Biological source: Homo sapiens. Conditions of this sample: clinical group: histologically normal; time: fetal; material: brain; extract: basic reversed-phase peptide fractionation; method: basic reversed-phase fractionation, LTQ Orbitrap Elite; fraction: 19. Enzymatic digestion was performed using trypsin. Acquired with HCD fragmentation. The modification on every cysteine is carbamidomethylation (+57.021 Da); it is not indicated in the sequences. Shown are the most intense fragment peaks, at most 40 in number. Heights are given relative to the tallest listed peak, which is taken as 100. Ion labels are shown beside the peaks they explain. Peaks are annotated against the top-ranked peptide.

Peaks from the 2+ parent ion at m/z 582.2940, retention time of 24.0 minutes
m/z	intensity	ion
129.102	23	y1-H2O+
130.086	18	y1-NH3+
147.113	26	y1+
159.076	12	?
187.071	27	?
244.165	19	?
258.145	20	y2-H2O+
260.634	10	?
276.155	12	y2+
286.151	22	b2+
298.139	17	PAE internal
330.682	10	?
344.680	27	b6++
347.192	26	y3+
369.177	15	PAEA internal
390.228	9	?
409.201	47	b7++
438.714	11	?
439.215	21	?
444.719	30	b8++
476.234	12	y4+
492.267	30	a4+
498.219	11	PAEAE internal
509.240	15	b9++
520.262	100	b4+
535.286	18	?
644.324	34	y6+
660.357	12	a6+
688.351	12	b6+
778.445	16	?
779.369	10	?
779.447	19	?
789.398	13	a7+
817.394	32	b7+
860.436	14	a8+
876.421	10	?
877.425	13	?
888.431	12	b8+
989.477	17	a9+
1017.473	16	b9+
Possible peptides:
#1 REPHPAEAEK | firm
PTMs: none | Monoisotopic mass: 1162.5731 Da | Precursor mass error: +0.3 ppm | Explained intensity: 75% | Bond coverage: 6 of 9 | Protein match: Myelin expression factor 2 (MYEF2, Q9P2K5) | Location: 31-40 | Protein's organism: Homo sapiens | Observed mass: 1162.573 Da